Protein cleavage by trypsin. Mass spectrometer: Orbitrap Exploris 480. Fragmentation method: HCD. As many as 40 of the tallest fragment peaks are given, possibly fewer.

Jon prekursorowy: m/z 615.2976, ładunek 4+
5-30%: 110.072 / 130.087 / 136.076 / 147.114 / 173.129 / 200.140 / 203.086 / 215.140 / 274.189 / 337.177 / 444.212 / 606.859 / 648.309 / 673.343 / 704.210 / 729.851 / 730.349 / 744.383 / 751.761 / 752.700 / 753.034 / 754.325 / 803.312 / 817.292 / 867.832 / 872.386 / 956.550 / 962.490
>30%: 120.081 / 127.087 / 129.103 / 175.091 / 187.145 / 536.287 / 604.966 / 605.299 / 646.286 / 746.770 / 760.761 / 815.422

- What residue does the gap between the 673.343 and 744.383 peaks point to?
  Observed difference: 71.040. Matching residue: alanine (A). Residue mass: 71.037.

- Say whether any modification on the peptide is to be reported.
  Yes, it carries deamidation on N11.

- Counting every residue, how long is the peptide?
  22 residues.

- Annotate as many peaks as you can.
  147.114 = y1 | 536.287 = y5 | 673.343 = y6 | 337.177 = y6++ | 744.383 = y7 | 815.422 = y8 | 962.490 = y9 | 648.309 = y12++ | 729.851 = y13++ | 604.966 = y16+++ | 752.700 = y20+++ | 203.086 = b2 | 646.286 = b6 | 872.386 = b8 | 129.103 = y1-H2O | 130.087 = y1-NH3 | 175.091 = a2 | 200.140 = AK internal | 444.212 = AKED internal | 110.072 = immonium H | 120.081 = immonium F | 136.076 = immonium Y | 605.299 = y16+++ iso1 | 730.349 = y13++ iso1 | 753.034 = y20+++ iso1

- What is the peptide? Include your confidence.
  AMAKEDPEKYN[Deamidated]AFFAAHGQGFK (0.95)